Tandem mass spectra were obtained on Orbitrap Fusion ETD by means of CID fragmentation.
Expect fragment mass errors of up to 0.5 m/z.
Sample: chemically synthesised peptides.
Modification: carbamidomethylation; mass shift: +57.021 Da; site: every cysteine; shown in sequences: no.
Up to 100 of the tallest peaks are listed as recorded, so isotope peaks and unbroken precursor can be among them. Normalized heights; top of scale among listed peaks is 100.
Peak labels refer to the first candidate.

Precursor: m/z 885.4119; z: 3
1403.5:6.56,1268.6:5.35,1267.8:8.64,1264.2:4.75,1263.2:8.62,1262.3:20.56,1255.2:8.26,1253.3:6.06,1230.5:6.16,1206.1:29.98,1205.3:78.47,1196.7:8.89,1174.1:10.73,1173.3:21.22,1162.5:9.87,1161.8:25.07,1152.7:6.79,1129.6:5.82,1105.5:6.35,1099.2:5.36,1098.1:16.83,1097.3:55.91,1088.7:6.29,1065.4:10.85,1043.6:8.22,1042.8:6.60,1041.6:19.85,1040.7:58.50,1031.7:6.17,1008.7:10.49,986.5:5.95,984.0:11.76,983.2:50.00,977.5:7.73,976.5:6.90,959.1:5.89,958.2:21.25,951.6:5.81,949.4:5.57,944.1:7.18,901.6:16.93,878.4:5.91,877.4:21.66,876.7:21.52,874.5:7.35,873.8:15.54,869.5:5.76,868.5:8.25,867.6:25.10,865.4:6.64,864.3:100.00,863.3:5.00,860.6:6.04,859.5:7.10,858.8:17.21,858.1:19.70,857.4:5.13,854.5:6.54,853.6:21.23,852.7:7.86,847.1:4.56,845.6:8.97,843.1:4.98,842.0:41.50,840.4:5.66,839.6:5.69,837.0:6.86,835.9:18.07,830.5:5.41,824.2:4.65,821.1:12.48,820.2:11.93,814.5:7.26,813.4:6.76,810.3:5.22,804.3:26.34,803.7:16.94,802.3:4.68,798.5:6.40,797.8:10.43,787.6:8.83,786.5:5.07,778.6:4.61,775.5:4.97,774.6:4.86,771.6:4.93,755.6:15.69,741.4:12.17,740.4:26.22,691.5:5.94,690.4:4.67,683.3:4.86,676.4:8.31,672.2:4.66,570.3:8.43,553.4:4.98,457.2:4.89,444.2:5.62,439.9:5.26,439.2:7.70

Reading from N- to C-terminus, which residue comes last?
Lysine [K].

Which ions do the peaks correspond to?
y(3) +M[Oxidation]YK at 457.2; y(4) +L at 570.3; y(5) +I at 683.3; y(6) +G at 740.4; y(7) +H at 877.4; y(8) +V at 976.5; y(9) +E at 1105.5; y(11)^2 +FE at 691.5; y(12)^2 +K at 755.6; y(13)^2 +E at 820.2; y(14)^2 +Y at 901.6; y(15)^2 +Y at 983.2; y(16)^2 +D at 1040.7; y(17)^2 +L at 1097.3; y(18)^2 +E at 1161.8; y(19)^2 +S at 1205.3; y(20)^2 +N at 1262.3; y(20)^3 at 842.0; b(6) at 690.4; b(12)^2 at 775.5; b(15)^2 +EVH at 958.2; b(16)^2 +G at 986.5; b(19)^2 +ILM[Oxidation] at 1173.3; y(7)-18 at 859.5; b(4)-18 at 444.2; b(6)-18 at 672.2; y(6) M+1 at 741.4; y(7) M+1 at 878.4

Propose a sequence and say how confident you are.
MNSELDYYEKFEEVHGILM[Oxidation]YK
How sure: 99%

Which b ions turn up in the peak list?
b6, b12, b15, b16 and b19.